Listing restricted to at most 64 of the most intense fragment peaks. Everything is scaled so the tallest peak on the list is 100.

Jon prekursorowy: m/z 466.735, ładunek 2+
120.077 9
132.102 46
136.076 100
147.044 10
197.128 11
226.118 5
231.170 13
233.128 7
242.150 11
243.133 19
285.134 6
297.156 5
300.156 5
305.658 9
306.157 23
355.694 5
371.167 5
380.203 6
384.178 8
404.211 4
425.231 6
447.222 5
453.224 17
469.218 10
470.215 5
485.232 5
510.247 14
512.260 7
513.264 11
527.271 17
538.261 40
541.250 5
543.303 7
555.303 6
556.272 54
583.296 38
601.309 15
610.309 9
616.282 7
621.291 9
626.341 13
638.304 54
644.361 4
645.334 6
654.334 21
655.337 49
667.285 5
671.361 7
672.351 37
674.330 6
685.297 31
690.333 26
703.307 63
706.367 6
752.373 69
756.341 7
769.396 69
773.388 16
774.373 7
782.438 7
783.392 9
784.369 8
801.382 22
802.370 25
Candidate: YPAHFGQL
Conf.: 0.99
Other possibilities: none in contention
Formula: C45H61N11O11 | Share of listed intensity explained: 44% | Bonds covered: 6 of 7 | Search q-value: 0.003 | Source protein: AP-1 complex subunit gamma-1 (AP1G1, O43747) | Position in protein: 61-68 | Observed mass: 931.455 Da | Residues whose order the peaks leave open: G6-Q7
Interpreted peaks: 132.102 = y1; 136.076 = Y immonium; 233.128 = a2; 242.150 = y2-H2O; 243.133 = y2-NH3; 300.156 = y3-NH3; 306.157 = internal PAH; 447.222 = y4-NH3; 453.224 = internal PAHF; 469.218 = b4; 470.215 = internal HFGQ; 510.247 = internal PAHFG; 601.309 = y5; 616.282 = b5; 638.304 = internal PAHFGQ; 672.351 = y6; 752.373 = y7-NH3; 769.396 = y7

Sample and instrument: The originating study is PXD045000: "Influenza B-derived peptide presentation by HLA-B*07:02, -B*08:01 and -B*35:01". Sample organism: Homo sapiens. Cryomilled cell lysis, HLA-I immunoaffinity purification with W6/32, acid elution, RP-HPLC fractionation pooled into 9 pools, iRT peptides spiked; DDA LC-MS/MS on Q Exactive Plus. Recorded for this sample: strain: C1R.B*07:02; material: B-lymphoblastoid cells; genotype: transfected with HLA-B*07:02; treatment: uninfected; extract: HLA class I peptides immunopurified with W6/32 antibody; fraction: pool 7. The peptides were analyzed without enzymatic digestion.